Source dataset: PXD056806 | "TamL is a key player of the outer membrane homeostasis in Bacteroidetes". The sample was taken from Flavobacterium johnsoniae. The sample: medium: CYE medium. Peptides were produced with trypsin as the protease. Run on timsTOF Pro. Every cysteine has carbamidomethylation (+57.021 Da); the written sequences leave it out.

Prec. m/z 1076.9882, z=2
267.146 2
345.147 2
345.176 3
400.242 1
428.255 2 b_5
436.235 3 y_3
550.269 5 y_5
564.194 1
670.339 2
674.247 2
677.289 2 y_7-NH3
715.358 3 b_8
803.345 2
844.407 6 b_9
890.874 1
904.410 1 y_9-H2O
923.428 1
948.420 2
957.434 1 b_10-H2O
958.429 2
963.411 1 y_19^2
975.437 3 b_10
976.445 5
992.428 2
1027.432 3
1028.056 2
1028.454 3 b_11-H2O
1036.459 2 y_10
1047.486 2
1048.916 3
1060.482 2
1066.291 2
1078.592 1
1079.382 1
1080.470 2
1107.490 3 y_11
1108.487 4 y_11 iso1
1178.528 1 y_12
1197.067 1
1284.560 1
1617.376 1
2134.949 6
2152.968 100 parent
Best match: VAGSLSEAEMAANNNGSGGNFR 90%
Modifications: none; Elemental formula: C86H137N29O34S; Calculated mass: 2151.9603 Da; Intensity explained: 72%; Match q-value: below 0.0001; Species: Flavobacterium johnsoniae; Neutral mass: 2151.962 Da